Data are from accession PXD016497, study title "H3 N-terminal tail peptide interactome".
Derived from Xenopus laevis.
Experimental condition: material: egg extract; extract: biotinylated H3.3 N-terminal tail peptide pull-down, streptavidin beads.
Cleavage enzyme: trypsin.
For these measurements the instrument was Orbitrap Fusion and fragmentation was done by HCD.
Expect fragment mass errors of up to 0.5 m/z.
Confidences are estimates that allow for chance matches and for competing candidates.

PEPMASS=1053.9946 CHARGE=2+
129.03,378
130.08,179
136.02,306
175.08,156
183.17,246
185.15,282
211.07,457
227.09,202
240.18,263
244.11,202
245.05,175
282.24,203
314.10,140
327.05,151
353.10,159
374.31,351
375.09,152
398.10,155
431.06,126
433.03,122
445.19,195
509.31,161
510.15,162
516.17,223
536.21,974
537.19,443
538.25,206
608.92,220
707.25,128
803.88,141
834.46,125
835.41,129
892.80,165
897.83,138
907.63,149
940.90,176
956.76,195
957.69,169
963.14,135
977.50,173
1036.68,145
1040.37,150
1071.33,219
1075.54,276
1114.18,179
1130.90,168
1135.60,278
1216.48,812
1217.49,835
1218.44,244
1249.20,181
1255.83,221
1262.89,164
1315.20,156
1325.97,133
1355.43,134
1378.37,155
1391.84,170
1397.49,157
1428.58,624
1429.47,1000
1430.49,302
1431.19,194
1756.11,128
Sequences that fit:
- AAPLYYPDPYAAYDPTYR: 90%
Modified residues: none
Calculated mass: 2105.9735 Da
Precursor neutral mass: 2105.975 Da
Marked peaks: 136.02 is imm Y | 175.08 is y1 | 240.18 is b3 | 353.10 is b4 | 516.17 is b5 | 536.21 is y4 | 537.19 is y4 isotope | 608.92 is y10²⁺ | 1216.48 is y10 | 1428.58 is y12